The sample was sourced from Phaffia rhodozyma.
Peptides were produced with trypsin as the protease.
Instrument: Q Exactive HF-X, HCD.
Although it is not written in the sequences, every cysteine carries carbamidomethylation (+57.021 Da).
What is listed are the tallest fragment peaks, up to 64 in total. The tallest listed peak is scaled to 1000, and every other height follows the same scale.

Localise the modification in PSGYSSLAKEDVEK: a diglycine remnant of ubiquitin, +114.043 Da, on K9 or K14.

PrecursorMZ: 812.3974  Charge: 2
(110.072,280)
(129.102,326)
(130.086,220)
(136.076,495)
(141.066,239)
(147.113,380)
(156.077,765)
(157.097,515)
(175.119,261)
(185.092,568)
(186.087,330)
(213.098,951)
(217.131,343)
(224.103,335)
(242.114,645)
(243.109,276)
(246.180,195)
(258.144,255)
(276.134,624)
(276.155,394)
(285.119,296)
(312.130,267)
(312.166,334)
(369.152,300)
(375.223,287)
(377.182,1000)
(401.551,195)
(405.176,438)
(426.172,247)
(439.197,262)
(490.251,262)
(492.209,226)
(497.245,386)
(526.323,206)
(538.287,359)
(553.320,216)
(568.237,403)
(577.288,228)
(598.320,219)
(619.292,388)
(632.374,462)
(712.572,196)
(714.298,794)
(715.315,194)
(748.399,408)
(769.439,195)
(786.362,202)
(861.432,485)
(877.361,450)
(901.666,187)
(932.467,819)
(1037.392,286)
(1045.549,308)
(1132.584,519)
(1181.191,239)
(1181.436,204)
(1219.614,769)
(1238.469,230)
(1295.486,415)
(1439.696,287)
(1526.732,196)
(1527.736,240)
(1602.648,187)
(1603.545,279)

Modification site K9, peptide PSGYSSLAK[GG]EDVEK. Take y(1) at 147.113, y(2) at 276.155 and y(5) at 619.292: this evidence fits K9 and not K14.

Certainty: very high, 99%
Assigned peaks: y(1) = 147.113; y(2) = 276.155; y(3) = 375.223; y(4) = 490.251; y(5) = 619.292; y(6) = 861.432; y(7) = 932.467; y(8) = 1045.549; y(9) = 1132.584; y(10) = 1219.614; y(12) = 1439.696; y(13) = 1526.732; b(2) = 185.092; b(3) = 242.114; b(4) = 405.176; b(5) = 492.209; y(1)-H2O = 129.102; y(1)-NH3 = 130.086; y(2)-H2O = 258.144; b(3)-H2O = 224.103; a(2) = 157.097; a(4) = 377.182; immonium Y = 136.076; y(13) iso1 = 1527.736